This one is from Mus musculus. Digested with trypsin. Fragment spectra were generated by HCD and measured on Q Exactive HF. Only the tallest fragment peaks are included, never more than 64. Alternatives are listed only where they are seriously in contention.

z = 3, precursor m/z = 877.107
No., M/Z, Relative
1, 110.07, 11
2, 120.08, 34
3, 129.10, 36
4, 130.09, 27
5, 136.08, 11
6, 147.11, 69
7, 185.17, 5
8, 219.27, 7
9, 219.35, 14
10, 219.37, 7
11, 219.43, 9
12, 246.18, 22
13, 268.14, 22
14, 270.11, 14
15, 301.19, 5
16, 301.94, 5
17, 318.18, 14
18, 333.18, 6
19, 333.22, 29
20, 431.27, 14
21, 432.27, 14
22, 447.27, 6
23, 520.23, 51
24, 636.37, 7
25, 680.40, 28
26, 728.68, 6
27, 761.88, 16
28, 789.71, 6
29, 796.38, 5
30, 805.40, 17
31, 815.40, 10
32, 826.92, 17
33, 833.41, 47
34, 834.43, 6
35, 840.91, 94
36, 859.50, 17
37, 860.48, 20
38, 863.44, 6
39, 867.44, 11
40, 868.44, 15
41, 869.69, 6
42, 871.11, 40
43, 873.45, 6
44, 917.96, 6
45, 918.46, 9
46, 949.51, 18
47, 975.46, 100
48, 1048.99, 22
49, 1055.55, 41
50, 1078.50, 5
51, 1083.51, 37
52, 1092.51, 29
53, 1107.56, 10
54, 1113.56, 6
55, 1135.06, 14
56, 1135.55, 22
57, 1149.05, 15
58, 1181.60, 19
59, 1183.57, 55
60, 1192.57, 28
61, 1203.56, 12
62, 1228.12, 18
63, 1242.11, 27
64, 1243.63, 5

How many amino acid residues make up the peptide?
It has 24 residues.

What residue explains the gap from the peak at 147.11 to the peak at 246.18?
Difference 99.07, in line with valine (V) (residue mass 99.07).

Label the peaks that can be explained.
y1 +K: 147.11
y2 +V: 246.18
y3 +S: 333.22
y6 +FSL: 680.40
y9 +PGD: 949.51
y11 +SA: 1107.56
y20^2+: 1055.55
y22^2+ +HD: 1181.60
b2 +[-17.0265]-QR: 268.14
b4 +HD: 520.23
b13^2+: 761.88
b14^2+ +S: 805.40
b15^2+ +A: 840.91
b17^2+ +PG: 917.96
b18^2+ +D: 975.46
b19^2+ +F: 1048.99
b20^2+ +S: 1092.51
b21^2+ +L: 1149.05
b22^2+ +S: 1192.57
b23^2+ +V: 1242.11
y1-18: 129.10
y1-17: 130.09
y8-18: 834.43
b14-18^2+: 796.38
b20-18^2+: 1083.51
b22-18^2+: 1183.57
prec-18^3+: 871.11
int PGD: 270.11
imm H: 110.07
imm F: 120.08
b17^2+ iso1: 918.46

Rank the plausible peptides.
[-17.0265]-QRHDGAFLIRESESAPGDFSLSVK
Reliability: 99%